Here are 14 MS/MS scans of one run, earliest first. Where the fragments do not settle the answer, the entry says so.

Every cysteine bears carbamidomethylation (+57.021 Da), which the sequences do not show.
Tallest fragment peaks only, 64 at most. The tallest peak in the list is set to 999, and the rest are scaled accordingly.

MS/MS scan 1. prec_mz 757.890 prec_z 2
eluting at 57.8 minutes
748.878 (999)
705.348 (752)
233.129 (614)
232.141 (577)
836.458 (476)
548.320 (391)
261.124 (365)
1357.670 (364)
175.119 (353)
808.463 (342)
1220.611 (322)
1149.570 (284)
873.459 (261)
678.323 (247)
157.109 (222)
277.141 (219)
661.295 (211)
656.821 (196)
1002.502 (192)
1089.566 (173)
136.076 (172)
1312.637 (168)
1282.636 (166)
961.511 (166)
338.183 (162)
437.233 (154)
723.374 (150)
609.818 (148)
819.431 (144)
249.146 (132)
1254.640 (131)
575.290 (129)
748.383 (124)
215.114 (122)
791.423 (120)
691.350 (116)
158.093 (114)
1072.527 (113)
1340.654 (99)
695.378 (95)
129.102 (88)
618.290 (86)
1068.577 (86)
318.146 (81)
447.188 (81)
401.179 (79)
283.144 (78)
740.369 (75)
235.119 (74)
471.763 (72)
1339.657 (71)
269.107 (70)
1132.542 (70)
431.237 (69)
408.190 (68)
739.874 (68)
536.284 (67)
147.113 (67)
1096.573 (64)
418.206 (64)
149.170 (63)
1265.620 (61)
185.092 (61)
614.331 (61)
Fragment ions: imm(Y) (136.08) | y1-H2O (157.11) | y1-NH3 (158.09) | y1 (175.12) | y2-NH3 (215.11) | y2 (232.14) | PY-CO internal (233.13) | PY internal (261.12) | HM internal (269.11) | b2-NH3 (277.14) | PYG internal (318.15) | y4-NH3 (401.18) | y4 (418.21) | PYGE internal (447.19) | y10-H2O(2+) (536.28) | y6-NH3 (661.30) | y6 (678.32) | a6 (695.38) | b6 (723.37) | prec-H2O(2+) (748.38) | prec-NH3(2+) (748.88) | a7 (808.46) | b7-NH3 (819.43) | b7 (836.46) | y9 (961.51) | a9 (1068.58) | y10 (1089.57) | b9 (1096.57) | y11 (1220.61) | a11 (1254.64) | b11-NH3 (1265.62) | b11 (1282.64) | b12 (1339.66) | y12-NH3 (1340.65) | y12 (1357.67)
Matches: {"RHMQGLLPYGEGR at M+1": "99%"}

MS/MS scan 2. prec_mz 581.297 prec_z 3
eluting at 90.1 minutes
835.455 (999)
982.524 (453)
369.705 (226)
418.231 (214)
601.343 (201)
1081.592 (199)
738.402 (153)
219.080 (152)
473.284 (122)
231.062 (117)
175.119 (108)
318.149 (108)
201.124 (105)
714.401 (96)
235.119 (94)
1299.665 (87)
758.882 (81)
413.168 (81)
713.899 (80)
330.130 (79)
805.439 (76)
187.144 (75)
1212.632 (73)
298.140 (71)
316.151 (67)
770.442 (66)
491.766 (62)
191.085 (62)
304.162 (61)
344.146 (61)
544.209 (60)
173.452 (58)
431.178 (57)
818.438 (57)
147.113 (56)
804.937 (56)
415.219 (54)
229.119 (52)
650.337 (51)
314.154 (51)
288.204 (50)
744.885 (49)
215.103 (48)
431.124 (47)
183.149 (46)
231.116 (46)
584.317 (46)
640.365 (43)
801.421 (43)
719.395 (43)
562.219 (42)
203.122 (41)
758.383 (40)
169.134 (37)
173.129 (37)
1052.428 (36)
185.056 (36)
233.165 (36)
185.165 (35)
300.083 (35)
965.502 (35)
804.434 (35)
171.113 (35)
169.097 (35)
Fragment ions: LS-CO internal (173.13) | y1 (175.12) | SM-CO internal (191.09) | LS internal (201.12) | MV-CO internal (203.12) | b2 (215.10) | SM internal (219.08) | DL internal (229.12) | N(deam)D internal (231.06) | MV internal (231.12) | PH internal (235.12) | y2 (288.20) | DLS-H2O internal (298.14) | DLS internal (316.15) | SMV internal (318.15) | b3 (330.13) | N(deam)DL internal (344.15) | y6(2+) (369.71) | y7(2+) (418.23) | N(deam)DLS internal (431.18) | y4 (473.28) | y8(2+) (491.77) | y5-NH3 (584.32) | y5 (601.34) | y11(2+) (650.34) | y6 (738.40) | y7 (835.46) | y8-NH3 (965.50) | y8 (982.52) | y9 (1081.59) | y10 (1212.63) | y11 (1299.67)
Matches: {"VN(deam)DLSMVFPHQANLR": "98%"}

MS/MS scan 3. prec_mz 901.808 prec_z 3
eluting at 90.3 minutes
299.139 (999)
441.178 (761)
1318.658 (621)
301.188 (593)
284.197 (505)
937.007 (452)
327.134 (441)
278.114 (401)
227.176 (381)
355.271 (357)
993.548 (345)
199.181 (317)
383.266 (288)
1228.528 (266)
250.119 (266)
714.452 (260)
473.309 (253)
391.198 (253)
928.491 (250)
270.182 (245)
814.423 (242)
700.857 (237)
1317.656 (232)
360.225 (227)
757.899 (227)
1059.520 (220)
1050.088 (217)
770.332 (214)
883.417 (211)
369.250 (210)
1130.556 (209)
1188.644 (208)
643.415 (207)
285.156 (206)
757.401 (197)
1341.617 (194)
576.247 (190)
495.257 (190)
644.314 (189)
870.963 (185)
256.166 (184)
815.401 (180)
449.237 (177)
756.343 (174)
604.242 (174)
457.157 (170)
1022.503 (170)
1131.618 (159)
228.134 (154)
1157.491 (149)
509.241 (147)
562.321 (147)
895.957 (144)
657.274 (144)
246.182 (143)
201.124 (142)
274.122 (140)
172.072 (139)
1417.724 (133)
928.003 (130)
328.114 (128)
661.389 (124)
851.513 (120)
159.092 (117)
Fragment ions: y2 (246.18) | LIG internal (284.20) | a2 (299.14) | b2 (327.13) | y3 (360.23) | NYL internal (391.20) | b3 (441.18) | y4 (473.31) | a4 (576.25) | b4 (604.24) | y6 (643.42) | y7 (714.45) | y8 (851.51) | y17-H2O(2+) (928.00) | y17-NH3(2+) (928.49) | y17(2+) (937.01) | y18(2+) (993.55) | y19(2+) (1050.09) | y20(2+) (1131.62) | y21(2+) (1188.64)
Matches: {"YYNYLIGHNSRLDELHAGILNVK at M+1": "99%"}

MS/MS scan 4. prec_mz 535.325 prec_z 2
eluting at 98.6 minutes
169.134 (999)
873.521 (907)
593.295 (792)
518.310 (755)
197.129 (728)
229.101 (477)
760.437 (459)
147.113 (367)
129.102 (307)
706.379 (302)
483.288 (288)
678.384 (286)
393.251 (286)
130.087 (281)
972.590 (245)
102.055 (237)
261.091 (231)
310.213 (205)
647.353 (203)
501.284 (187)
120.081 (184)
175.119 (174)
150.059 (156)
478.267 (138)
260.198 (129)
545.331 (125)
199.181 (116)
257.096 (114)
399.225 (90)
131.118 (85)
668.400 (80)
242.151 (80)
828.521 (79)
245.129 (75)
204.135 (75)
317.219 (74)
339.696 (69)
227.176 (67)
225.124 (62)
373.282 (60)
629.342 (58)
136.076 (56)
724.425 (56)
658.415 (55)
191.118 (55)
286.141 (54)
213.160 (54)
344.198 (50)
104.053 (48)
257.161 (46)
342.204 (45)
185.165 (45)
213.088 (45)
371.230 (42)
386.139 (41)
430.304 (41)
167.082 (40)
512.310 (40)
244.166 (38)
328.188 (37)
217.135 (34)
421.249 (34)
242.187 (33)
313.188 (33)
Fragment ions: imm(E) (102.06) | imm(F) (120.08) | a2 (169.13) | y1 (175.12) | VL-CO internal (185.17) | b2 (197.13) | LL-CO internal (199.18) | VL internal (213.16) | PF-CO internal (217.14) | LL internal (227.18) | PF internal (245.13) | y2-NH3 (257.16) | b3 (310.21) | PFV internal (344.20) | y4-NH3 (501.28) | y4 (518.31) | y5-H2O (629.34) | y5 (647.35) | y6 (760.44) | y7 (873.52) | y8 (972.59)
Matches: {"PVLLEPFVR": "99%"}

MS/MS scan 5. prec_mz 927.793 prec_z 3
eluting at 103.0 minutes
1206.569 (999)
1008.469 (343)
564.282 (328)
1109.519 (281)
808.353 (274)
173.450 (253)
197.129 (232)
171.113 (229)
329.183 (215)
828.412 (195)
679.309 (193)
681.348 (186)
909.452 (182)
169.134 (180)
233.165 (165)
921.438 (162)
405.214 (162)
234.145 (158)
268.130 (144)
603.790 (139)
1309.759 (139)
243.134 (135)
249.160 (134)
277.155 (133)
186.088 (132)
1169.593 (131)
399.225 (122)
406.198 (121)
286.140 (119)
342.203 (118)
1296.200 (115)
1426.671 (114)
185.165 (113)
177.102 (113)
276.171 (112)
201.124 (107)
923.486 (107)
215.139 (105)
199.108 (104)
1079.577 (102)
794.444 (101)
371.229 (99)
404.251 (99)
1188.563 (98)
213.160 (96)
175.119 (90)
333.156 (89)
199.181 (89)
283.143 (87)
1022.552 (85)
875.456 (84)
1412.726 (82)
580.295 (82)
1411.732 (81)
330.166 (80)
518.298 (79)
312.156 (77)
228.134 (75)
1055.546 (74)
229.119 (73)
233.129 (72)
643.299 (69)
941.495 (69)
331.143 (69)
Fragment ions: GI internal (171.11) | QG internal (186.09) | PT internal (199.11) | SI internal (201.12) | EI-CO internal (215.14) | EV internal (229.12) | y2 (234.15) | EI internal (243.13) | IY-CO internal (249.16) | EVG-H2O internal (268.13) | b2 (276.17) | IY internal (277.16) | EVG internal (286.14) | SIE-H2O internal (312.16) | SIE internal (330.17) | CGI internal (331.14) | GFQ internal (333.16) | LEV internal (342.20) | KEI internal (371.23) | LEVG internal (399.23) | y4 (404.25) | b3 (405.21) | EIY internal (406.20) | b4 (518.30) | y5 (564.28) | y11(2+) (603.79) | PTSIED internal (643.30) | y6 (679.31) | b6 (794.44) | y7 (808.35) | y8 (921.44) | b7 (923.49) | y9 (1008.47) | b8 (1022.55) | b9 (1079.58) | y10 (1109.52) | y11 (1206.57) | b12 (1411.73) | b12 M+1 (1412.73)
Matches: {"FKEIYLEVGFQGYPTSIEDCGISK at M+1": "95%"}

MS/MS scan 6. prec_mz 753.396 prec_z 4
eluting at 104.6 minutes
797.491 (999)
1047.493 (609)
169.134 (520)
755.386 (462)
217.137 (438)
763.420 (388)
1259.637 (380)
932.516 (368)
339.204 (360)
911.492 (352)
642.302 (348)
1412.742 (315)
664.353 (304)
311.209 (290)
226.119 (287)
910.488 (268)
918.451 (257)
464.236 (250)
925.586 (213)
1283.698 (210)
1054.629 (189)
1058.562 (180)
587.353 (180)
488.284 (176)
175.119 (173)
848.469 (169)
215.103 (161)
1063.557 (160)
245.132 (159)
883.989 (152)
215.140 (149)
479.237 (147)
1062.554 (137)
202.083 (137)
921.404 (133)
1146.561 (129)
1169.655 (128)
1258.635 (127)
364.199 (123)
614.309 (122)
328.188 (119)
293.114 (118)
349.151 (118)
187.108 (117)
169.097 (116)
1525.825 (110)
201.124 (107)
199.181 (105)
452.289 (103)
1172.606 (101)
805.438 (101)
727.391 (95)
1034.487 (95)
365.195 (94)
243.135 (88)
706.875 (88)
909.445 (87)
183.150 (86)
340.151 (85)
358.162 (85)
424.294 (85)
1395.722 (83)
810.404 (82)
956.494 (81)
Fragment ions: PA internal (169.10) | y1 (175.12) | IE-CO internal (215.14) | PAG internal (226.12) | IE internal (243.14) | YE internal (293.11) | PAGL internal (339.20) | b4 (365.20) | PAGLI internal (452.29) | b5 (479.24) | y4 (488.28) | y5 (587.35) | a6 (614.31) | b6 (642.30) | y12(2+) (706.88) | a7 (727.39) | b7 (755.39) | y13(2+) (763.42) | y7 (797.49) | y15(2+) (848.47) | y16(2+) (883.99) | b8 (918.45) | y8 (925.59) | y17(2+) (932.52) | b19-NH3(2+) (1034.49) | b9 (1047.49) | y9 (1054.63) | b10 (1146.56) | y10 (1169.66) | y11 (1283.70) | y12-NH3 (1395.72) | y12 (1412.74) | y13 (1525.83)
Matches: {"AGVHNYIYEVPAGLIENDEKPIVALER at M+1": "99%"}

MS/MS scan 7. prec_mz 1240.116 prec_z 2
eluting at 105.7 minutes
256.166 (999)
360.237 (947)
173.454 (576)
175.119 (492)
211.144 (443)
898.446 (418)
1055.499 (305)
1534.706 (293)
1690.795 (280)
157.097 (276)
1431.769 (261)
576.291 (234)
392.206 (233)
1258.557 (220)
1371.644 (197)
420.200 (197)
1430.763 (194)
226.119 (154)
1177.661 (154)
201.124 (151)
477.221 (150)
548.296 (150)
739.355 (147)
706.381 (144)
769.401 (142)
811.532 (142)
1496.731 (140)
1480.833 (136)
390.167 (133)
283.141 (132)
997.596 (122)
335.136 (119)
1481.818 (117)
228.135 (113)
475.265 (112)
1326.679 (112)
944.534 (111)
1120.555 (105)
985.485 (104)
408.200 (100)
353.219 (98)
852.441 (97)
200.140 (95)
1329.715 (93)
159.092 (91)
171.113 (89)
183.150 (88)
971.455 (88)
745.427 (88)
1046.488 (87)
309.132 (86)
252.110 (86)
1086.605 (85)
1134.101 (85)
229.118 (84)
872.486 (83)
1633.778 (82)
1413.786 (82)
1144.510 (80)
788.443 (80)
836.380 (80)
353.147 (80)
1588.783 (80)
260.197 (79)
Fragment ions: b2 (157.10) | y1 (175.12) | LP-CO internal (183.15) | IN-CO internal (200.14) | LP internal (211.14) | PAG internal (226.12) | IN internal (228.14) | GGH internal (252.11) | b3 (256.17) | PAGG internal (283.14) | GGHG internal (309.13) | y3 (360.24) | PAGGH internal (420.20) | y4 (475.27) | PAGGHG internal (477.22) | y6 (769.40) | b9 (788.44) | y7 (898.45) | b11 (944.53) | y17(2+) (971.46) | y19-H2O(2+) (1046.49) | y19(2+) (1055.50) | y9 (1144.51) | y10 (1258.56) | y11 (1371.64) | y12 (1534.71) | y13 (1633.78) | y14 (1690.80)
Matches: {"GVVLPAGGHGVYINMDEFFDGKR at M+1": "99%"}

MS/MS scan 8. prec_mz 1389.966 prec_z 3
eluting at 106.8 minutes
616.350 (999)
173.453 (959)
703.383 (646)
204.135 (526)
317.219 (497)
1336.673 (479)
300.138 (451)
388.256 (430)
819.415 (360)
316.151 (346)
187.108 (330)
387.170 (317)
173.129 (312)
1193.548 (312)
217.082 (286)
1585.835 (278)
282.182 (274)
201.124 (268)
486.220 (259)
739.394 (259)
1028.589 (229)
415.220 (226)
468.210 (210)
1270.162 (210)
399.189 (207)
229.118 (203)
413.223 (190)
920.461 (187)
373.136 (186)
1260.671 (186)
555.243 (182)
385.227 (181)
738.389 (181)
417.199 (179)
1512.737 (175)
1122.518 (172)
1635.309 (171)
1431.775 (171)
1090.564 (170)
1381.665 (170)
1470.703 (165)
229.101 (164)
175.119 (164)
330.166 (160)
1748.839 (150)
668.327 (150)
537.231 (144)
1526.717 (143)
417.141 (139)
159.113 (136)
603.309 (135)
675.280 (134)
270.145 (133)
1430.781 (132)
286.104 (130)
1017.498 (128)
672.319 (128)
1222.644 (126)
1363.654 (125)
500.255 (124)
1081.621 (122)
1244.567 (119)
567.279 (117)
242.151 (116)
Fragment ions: y3(2+) (159.11) | b2 (187.11) | y2 (204.14) | GIA internal (242.15) | b3-H2O (282.18) | PMA internal (300.14) | SID internal (316.15) | y3 (317.22) | IDT internal (330.17) | SPMA internal (387.17) | y4 (388.26) | PMAI internal (413.22) | b4 (415.22) | SIDT internal (417.20) | y6 (616.35) | b7-H2O (672.32) | y7 (703.38) | y10 (1122.52) | y11 (1193.55) | y13 (1363.65) | y14 (1526.72)
Matches: {"VSIDTSSLQYENDDIMRPQFGEDYGIACCVSPMAIGK at M+1": "45%", "VSIDTSSLQYENDDIMRPQ(deam)FGEDYGIACCVSPMAIGK": "20%", "VSIDTSSLQYEN(deam)DDIMRPQFGEDYGIACCVSPMAIGK": "15%", "VSIDTSSLQYENDDIMR(cit)PQFGEDYGIACCVSPMAIGK": "5%"}

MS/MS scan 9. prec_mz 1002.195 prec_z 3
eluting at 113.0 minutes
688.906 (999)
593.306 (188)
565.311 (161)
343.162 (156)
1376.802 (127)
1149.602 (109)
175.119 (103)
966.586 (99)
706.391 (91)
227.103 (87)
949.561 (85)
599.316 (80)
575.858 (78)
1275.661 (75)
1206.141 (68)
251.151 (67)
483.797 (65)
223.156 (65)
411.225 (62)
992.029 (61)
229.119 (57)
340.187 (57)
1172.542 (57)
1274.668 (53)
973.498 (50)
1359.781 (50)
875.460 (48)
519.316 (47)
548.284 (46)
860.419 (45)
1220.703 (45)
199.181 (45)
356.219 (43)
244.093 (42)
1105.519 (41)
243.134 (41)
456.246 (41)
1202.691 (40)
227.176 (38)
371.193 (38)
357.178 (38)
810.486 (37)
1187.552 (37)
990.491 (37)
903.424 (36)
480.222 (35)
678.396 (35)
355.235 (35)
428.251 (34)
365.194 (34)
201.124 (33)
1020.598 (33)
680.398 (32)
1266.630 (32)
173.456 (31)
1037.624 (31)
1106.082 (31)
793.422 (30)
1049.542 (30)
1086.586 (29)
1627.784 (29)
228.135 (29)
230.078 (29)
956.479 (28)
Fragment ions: y1 (175.12) | a2 (201.12) | LH-CO internal (223.16) | PE internal (227.10) | NL internal (228.14) | b2 (229.12) | DN internal (230.08) | EI internal (243.13) | LH internal (251.15) | PEI internal (340.19) | b3 (343.16) | NLH internal (365.19) | PEIA internal (411.23) | a4 (428.25) | b4 (456.25) | DNLH internal (480.22) | y9(2+) (483.80) | y10(2+) (519.32) | a5 (565.31) | y11(2+) (575.86) | b5 (593.31) | a6 (678.40) | y13-NH3(2+) (680.40) | y13(2+) (688.91) | b6 (706.39) | b7 (793.42) | y9-NH3 (949.56) | y9 (966.59) | y18(2+) (992.03) | y10-NH3 (1020.60) | y10 (1037.62) | y19(2+) (1049.54) | y20(2+) (1106.08) | y21(2+) (1149.60) | y22(2+) (1206.14) | y23(2+) (1274.67) | y13-NH3 (1359.78) | y13 (1376.80) | b14 (1627.78)
Matches: {"IDNLHISIDMNVFDPEIAPGVSVPVRR at M+1": "99%"}

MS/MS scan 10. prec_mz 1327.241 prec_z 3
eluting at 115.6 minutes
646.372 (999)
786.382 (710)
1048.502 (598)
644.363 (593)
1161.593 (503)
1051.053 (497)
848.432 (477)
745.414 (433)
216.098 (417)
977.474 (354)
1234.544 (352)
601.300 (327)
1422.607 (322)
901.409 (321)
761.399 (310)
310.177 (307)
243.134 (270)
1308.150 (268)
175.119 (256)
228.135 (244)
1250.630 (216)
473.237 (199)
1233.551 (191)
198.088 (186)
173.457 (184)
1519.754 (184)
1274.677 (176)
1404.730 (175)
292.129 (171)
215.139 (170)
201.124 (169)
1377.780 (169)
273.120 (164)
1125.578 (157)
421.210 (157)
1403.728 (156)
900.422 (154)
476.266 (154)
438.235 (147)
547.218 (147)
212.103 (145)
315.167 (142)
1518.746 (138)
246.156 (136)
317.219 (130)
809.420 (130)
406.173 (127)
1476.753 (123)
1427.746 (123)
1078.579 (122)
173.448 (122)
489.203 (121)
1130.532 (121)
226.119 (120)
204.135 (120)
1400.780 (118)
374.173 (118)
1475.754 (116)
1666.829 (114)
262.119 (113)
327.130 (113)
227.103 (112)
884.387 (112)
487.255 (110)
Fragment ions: b2-H2O (198.09) | b2 (216.10) | GSQ internal (273.12) | SGF internal (292.13) | y2 (310.18) | b3 (315.17) | SGFN internal (406.17) | y3-NH3 (421.21) | y3 (438.24) | y4 (601.30) | y6 (786.38) | y7-NH3 (884.39) | y7 (901.41) | y10 (1234.54) | y12 (1422.61)
Matches: {"NTVSGFNSSAFGSQYEVTGNFSGAFGMGEFN(deam)GQYQYK at M+1": "90%"}

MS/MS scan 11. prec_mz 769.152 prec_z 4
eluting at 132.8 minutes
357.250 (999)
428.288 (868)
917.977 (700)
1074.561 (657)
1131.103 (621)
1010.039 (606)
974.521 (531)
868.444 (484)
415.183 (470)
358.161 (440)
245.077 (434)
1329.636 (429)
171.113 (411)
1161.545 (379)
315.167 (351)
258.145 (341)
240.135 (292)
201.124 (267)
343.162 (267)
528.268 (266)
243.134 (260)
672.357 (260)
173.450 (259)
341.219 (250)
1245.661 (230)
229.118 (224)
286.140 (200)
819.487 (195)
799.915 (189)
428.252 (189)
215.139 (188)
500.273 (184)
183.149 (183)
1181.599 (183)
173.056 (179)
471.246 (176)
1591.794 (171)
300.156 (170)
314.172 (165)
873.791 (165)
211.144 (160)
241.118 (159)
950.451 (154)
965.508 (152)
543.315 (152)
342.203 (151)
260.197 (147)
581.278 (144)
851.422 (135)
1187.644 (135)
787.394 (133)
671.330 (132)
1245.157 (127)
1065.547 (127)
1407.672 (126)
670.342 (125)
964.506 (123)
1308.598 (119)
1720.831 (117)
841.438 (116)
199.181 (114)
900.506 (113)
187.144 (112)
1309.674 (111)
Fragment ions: GI internal (171.11) | b2 (173.06) | IP-CO internal (183.15) | DI-CO internal (201.12) | IP internal (211.14) | IE-CO internal (215.14) | DI internal (229.12) | IE internal (243.13) | ED internal (245.08) | a3 (258.15) | y2 (260.20) | b3 (286.14) | GIE internal (300.16) | LEA internal (314.17) | a4 (315.17) | GIGI internal (341.22) | DIL internal (342.20) | b4 (343.16) | y3 (357.25) | IED internal (358.16) | GIED internal (415.18) | y4 (428.29) | IEDI internal (471.25) | y5 (543.32) | y10(2+) (581.28) | y6 (672.36) | y14(2+) (799.92) | y15(2+) (868.44) | y16(2+) (917.98) | y8 (950.45) | y17-H2O(2+) (965.51) | y17(2+) (974.52) | y18(2+) (1010.04) | y19-H2O(2+) (1065.55) | y19(2+) (1074.56) | y20(2+) (1131.10) | y10 (1161.55) | y21(2+) (1187.64) | y22(2+) (1245.16) | y22(2+) M+1 (1245.66) | y23(2+) (1309.67) | y12 (1329.64)
Matches: {"N(deam)GIGIEDILEAIVHRIPAPNYDEDAPLK": "95%"}

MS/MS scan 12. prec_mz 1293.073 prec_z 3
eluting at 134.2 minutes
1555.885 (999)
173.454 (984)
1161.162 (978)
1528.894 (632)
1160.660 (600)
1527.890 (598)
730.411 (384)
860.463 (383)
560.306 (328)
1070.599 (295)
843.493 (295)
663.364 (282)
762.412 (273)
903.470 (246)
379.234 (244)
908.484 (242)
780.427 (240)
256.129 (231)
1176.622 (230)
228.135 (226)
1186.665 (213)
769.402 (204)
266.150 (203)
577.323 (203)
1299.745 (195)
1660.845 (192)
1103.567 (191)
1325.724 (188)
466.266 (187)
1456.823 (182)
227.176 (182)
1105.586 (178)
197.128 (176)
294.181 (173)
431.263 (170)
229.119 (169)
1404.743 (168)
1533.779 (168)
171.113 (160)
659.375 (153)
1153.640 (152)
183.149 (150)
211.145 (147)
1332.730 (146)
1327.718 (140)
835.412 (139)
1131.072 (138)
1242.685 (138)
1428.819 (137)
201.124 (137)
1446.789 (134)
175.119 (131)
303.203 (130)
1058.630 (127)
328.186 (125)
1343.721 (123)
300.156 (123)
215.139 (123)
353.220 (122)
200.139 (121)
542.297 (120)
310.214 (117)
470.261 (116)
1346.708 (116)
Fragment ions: a2 (200.14) | b2 (228.14) | PPA internal (266.15) | VPP internal (294.18) | AVE internal (300.16) | y3 (303.20) | LVP internal (310.21) | PPAI internal (379.23) | y4 (431.26) | PPAIS internal (466.27) | b8-H2O(2+) (470.26) | y5-H2O (542.30) | y5 (560.31) | b10-H2O(2+) (577.32) | y6 (659.38) | b12-H2O(2+) (663.36) | y7 (730.41) | y8 (843.49) | b7 (860.46) | b9 (1070.60) | b10-H2O (1153.64) | y22(2+) (1160.66) | y22(2+) M+1 (1161.16) | y11 (1186.67) | b11 (1242.69) | y12 (1299.75) | b12-H2O (1325.72) | b12 (1343.72) | a13 (1428.82) | b13 (1456.82) | a14 (1527.89) | a14 M+1 (1528.89) | b14 (1555.89)
Matches: {"INREIFSPLTATLVPPAISNSIQILETLLAVEQGVK at M+2": "85%"}

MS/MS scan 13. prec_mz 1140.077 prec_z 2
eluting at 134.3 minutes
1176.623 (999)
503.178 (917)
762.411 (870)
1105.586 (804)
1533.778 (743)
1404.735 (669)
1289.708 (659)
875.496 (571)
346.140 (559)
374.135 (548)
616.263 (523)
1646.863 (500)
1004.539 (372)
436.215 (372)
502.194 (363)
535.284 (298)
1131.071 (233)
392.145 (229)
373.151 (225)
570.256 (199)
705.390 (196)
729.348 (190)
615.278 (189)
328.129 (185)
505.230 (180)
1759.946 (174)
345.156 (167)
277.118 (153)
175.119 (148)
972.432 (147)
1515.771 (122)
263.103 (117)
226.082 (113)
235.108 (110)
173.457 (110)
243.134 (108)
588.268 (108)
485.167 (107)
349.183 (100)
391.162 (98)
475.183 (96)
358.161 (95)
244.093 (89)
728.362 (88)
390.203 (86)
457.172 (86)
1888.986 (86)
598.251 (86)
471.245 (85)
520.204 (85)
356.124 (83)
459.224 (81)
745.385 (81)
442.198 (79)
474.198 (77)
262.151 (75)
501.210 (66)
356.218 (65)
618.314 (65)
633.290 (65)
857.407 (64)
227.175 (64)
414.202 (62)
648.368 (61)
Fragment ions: y1 (175.12) | b2-H2O (226.08) | LL internal (227.18) | N(deam)F-CO internal (235.11) | EL internal (243.13) | b2 (244.09) | y2 (262.15) | N(deam)F internal (263.10) | FE internal (277.12) | y3 (349.18) | ELL internal (356.22) | LED internal (358.16) | b3-H2O (373.15) | b3-NH3 (374.14) | FEL internal (390.20) | b3 (391.16) | N(deam)FE internal (392.15) | y4 (436.22) | LLED internal (471.25) | b4-H2O (502.19) | b4-NH3 (503.18) | N(deam)FEL internal (505.23) | b4 (520.20) | y5 (535.28) | b5-H2O (615.28) | b5-NH3 (616.26) | b5 (633.29) | y6 (648.37) | y7 (705.39) | b6-H2O (728.36) | b6-NH3 (729.35) | y8-NH3 (745.39) | y8 (762.41) | b7-H2O (857.41) | y9 (875.50) | b8-H2O (972.43) | y10 (1004.54) | y11 (1105.59) | prec-H2O(2+) (1131.07) | y12 (1176.62) | y13 (1289.71) | y14 (1404.74) | y15-H2O (1515.77) | y15 (1533.78) | y16 (1646.86) | y17 (1759.95) | y18 (1888.99)
Matches: {"QN(deam)FELLEDLATEIGGIVSSSR": "99%"}

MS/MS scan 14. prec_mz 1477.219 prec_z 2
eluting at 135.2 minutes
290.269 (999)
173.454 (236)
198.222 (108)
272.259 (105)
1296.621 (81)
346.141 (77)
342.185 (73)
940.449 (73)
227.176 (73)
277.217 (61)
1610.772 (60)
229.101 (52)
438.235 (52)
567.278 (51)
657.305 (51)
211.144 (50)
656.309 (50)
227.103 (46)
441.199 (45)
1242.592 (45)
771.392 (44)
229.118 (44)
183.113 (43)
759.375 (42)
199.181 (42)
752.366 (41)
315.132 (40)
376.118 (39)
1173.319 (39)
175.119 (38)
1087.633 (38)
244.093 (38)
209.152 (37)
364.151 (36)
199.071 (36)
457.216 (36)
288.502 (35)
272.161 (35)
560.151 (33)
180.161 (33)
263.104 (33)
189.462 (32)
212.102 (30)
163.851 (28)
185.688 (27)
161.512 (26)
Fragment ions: b2 (229.12) | y3 (438.24) | b4-H2O (441.20) | y4 (567.28) | y7 (940.45) | b12 (1242.59) | y11 (1296.62) | y15 (1610.77)
Matches: {"IDETNADDVGVLVSAGVGGIEIMEEQYK at M+2": "90%"}

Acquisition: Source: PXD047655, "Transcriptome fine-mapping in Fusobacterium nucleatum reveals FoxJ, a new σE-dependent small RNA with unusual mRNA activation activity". The sample derives from Fusobacterium nucleatum subsp. nucleatum ATCC 23726. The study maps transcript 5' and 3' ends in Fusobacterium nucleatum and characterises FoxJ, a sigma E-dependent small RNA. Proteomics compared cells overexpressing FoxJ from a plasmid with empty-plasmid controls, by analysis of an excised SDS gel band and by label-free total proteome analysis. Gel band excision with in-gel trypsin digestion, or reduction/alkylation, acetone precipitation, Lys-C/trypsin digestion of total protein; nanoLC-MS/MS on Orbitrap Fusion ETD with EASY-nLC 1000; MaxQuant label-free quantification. Sample conditions: strain: ATCC 23726; material: cells; genome: NZ_CP028109.1. Proteolytic enzyme: trypsin. MS instrument: Orbitrap Fusion | fragmentation: HCD.